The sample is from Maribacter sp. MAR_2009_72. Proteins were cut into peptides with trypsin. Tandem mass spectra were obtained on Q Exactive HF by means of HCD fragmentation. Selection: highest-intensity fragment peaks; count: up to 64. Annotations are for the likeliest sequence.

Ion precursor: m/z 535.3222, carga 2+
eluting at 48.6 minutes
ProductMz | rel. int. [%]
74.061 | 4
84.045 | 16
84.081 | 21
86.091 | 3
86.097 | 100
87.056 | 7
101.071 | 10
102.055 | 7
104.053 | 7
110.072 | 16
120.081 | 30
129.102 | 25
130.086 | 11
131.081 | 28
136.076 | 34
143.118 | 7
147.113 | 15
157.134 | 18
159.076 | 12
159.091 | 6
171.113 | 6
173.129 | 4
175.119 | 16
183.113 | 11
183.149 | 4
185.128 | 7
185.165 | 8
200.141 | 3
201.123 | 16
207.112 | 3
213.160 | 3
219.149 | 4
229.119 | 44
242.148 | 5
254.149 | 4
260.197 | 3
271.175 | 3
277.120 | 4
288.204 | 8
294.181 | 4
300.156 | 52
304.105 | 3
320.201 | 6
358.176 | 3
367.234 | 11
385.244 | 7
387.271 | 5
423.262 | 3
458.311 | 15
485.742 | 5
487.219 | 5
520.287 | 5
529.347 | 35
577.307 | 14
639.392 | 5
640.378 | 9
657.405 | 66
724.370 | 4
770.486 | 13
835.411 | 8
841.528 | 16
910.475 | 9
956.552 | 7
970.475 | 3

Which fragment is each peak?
{"175.119": "y1+ +R", "288.204": "y2+ +L", "387.271": "y3+ +V", "458.311": "y4+ +A", "529.347": "y5+ +A", "657.405": "y6+ +Q", "770.486": "y7+ +I", "841.528": "y8+ +A", "956.552": "y9+ +D", "229.119": "b2+ +LD", "300.156": "b3+ +A", "271.175": "y2-NH3+", "640.378": "y6-NH3+", "201.123": "a2+", "143.118": "AV-CO internal", "157.134": "AI-CO internal", "171.113": "AV internal", "185.128": "AI internal", "185.165": "VL-CO internal", "213.160": "VL internal", "242.148": "IQ internal", "84.045": "Q-NH3 immonium", "86.097": "L/I immonium", "101.071": "Q immonium"}

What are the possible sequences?
LDAIQAAVLR, near certain

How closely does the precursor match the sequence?
Calculated m/z 535.3218 implies an error of +0.7 ppm.

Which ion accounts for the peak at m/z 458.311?
The peak at m/z 458.311 belongs to y4+, i.e. the last 4 residues (AVLR), charge 1+.

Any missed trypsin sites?
None.